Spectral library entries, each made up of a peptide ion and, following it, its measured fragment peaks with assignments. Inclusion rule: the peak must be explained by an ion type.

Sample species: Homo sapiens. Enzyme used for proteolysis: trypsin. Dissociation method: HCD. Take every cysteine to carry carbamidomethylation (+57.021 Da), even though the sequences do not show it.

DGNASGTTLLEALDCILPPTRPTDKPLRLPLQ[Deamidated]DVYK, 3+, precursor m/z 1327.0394
- 1118.131: 1.00 "y19^2"
- 1525.326: 0.96 "y26^2"
- 1311.230: 0.87 "y22^2"
- 1470.871: 0.86 "y12"
- 1581.872: 0.79 "y27^2"
- 287.098: 0.75 "b3"
- 1460.805: 0.63 "y25^2"
- 1688.936: 0.62 "y29^2"
- 1368.741: 0.46 "y23^2"
- 1767.974: 0.46 "y31^2"
- 1425.288: 0.45 "y24^2"
- 358.135: 0.44 "b4"
- 1638.411: 0.36 "y28^2"
- 310.176: 0.31 "y2"
- 1811.502: 0.26 "y32^2"
- 1174.677: 0.24 "y20^2"
- 735.943: 0.23 "y12^2"
- 686.275: 0.22 "b8-18"
- 1516.315: 0.22 "y26-18^2"
- 1739.440: 0.21 "y30^2"
- 800.347: 0.18 "b9-17"
- 1785.908: 0.18 "b33^2"
- 799.357: 0.17 "b9-18"
- 586.209: 0.17 "b7-17"
- 1069.598: 0.17 "y18^2"
- 1759.431: 0.16 "y31-17^2"
- 330.141: 0.16 "a4"
- 1629.887: 0.16 "y28-17^2"
- 1342.769: 0.16 "y11"
- 428.140: 0.16 "b5-17"
- 1777.400: 0.15 "b33-17^2"
- 269.087: 0.15 "b3-18"
- 1109.113: 0.14 "y19-18^2"
- 1302.726: 0.13 "y22-17^2"
- 409.243: 0.13 "y3"
- 484.177: 0.13 "b6-18"
- 1802.969: 0.13 "y32-17^2"
Confidence: high

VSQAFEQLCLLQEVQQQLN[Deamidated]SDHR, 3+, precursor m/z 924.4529
- 312.177: 1.00 "y2"
- 101.071: 0.87 "imm Q"
- 120.081: 0.55 "imm F"
- 297.154: 0.48 "b3-18"
- 175.119: 0.46 "y1"
- 1126.525: 0.42 "y9"
- 514.236: 0.40 "y4"
- 742.353: 0.40 "y6"
- 998.467: 0.38 "y8"
- 386.203: 0.33 "b4"
- 216.098: 0.31 "int(SQ)"
- 629.263: 0.31 "y5"
- 287.135: 0.29 "int(SQA)"
- 1225.583: 0.29 "y10"
- 1193.574: 0.29 "y19^2"
- 315.165: 0.26 "b3"
- 870.406: 0.25 "y7"
- 1354.630: 0.23 "y11"
- 991.991: 0.21 "y16^2+i"
- 258.108: 0.19 "int(EQ)"
- 934.951: 0.19 "y15^2"
- 1229.105: 0.19 "y20^2"
- 1482.699: 0.19 "y12"
- 1120.055: 0.18 "y18^2"
- 187.108: 0.17 "b2"
- 159.113: 0.15 "a2"
- 110.072: 0.15 "imm H"
- 515.254: 0.15 "b5-18"
- 991.483: 0.15 "y16^2"
- 200.103: 0.14 "int(QA)"
- 1055.509: 0.14 "y17^2"
- 1337.613: 0.14 "y11-17"
- 1109.498: 0.14 "y9-17"
- 242.150: 0.14 "int(QL)"
Confidence: very high

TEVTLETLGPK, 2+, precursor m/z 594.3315
- 231.097: 1.00 "b2"
- 858.492: 0.85 "y8"
- 957.560: 0.65 "y9"
- 203.103: 0.52 "a2"
- 757.447: 0.27 "y7"
- 644.360: 0.22 "y6"
- 330.167: 0.14 "b3"
- 301.186: 0.11 "y3"
- 201.124: 0.11 "int(VT)"
- 515.318: 0.06 "y5"
- 147.113: 0.05 "y1"
- 102.055: 0.05 "imm E"
- 414.271: 0.04 "y4"
- 312.154: 0.04 "b3-18"
- 213.087: 0.03 "b2-18"
Confidence: very high

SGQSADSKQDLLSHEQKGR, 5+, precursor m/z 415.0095
- 421.217: 1.00 "y7^2"
- 477.760: 0.65 "y8^2"
- 617.337: 0.63 "y5"
- 175.119: 0.57 "y1"
- 377.701: 0.55 "y6^2"
- 110.072: 0.49 "imm H"
- 101.071: 0.38 "imm Q"
- 488.299: 0.36 "y4"
- 145.061: 0.35 "b2"
- 225.098: 0.29 "int(SH)"
- 117.066: 0.28 "a2"
- 159.077: 0.28 "int(SA)"
- 509.277: 0.25 "y13^3"
- 647.329: 0.25 "y11-17^2"
- 841.430: 0.24 "y7"
- 131.082: 0.24 "int(SA-28)"
- 591.817: 0.23 "y10^2"
- 534.303: 0.19 "y9^2"
- 186.088: 0.18 "int(GQ)"
- 547.615: 0.18 "y14^3"
- 232.140: 0.17 "y2"
- 201.123: 0.16 "int(LS)"
- 655.848: 0.16 "y11^2"
- 600.309: 0.15 "y16^3"
- 459.220: 0.14 "int(DSKQ)"
- 112.088: 0.13 "imm R-17"
- 102.055: 0.13 "imm E"
- 216.134: 0.13 "int(SK)"
- 273.120: 0.13 "b3"
- 754.393: 0.12 "y6"
- 469.249: 0.12 "y8-17^2"
- 360.235: 0.11 "y3"
- 157.108: 0.11 "y1-18"
- 480.261: 0.11 "y12^3"
- 229.119: 0.11 "int(DL)"
- 360.151: 0.10 "b4"
- 342.141: 0.10 "b4-18"
Confidence: very high